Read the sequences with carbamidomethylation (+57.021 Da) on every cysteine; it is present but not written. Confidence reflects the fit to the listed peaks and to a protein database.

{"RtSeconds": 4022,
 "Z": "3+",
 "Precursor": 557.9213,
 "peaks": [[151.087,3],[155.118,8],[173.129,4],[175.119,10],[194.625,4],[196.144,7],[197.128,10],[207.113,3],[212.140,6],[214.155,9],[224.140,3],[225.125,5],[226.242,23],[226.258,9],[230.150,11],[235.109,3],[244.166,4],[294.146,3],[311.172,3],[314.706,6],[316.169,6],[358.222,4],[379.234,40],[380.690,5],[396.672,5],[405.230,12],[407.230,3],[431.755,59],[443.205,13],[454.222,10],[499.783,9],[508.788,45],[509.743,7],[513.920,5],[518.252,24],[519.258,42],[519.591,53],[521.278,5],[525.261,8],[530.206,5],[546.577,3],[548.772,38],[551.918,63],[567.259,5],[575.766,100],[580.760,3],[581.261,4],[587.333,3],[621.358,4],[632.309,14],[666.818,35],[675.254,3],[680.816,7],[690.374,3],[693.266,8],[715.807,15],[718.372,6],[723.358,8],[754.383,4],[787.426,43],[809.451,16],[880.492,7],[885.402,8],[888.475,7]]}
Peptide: QLS[+79.9663]IDQFENEGRR (near certain)
PTMs: phosphorylation on S3 | Molecular formula: C66H107N22O27P | Matched intensity: 36% | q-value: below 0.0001
Matched peaks:
| m/z | ion |
|---|---|
| 175.12 | y1 |
| 194.63 | y3²⁺ |
| 214.16 | a2 |
| 224.14 | b2-H2O |
| 225.13 | b2-NH3 |
| 311.17 | b3-H3PO4 |
| 316.17 | y5²⁺ |
| 380.69 | y6²⁺ |
| 454.22 | y7²⁺ |
| 509.74 | y8-NH3²⁺ |
| 518.25 | y8²⁺ |
| 525.26 | parent-H3PO4³⁺ |
| 551.92 | parent-H2O³⁺ |
| 575.77 | y9²⁺ |
| 632.31 | y10²⁺ |
| 666.82 | y11-H3PO4²⁺ |
| 715.81 | y11²⁺ |
| 723.36 | y12-H3PO4²⁺ |

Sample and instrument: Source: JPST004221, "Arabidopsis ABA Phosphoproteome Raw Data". Derived from Arabidopsis thaliana. Phosphopeptides enriched by HAMMOC (hydroxy acid-modified metal oxide chromatography); label-free quantification by data-dependent acquisition on a Q Exactive. Sample conditions: strain: Col-0; genotype: wild type; material: shoot; treatment: abscisic acid (ABA); dose: 50 µM; time: 90 min; extract: phosphopeptide enrichment (HAMMOC). Enzymatic digestion was performed using trypsin. Spectra were recorded on Q Exactive using HCD fragmentation.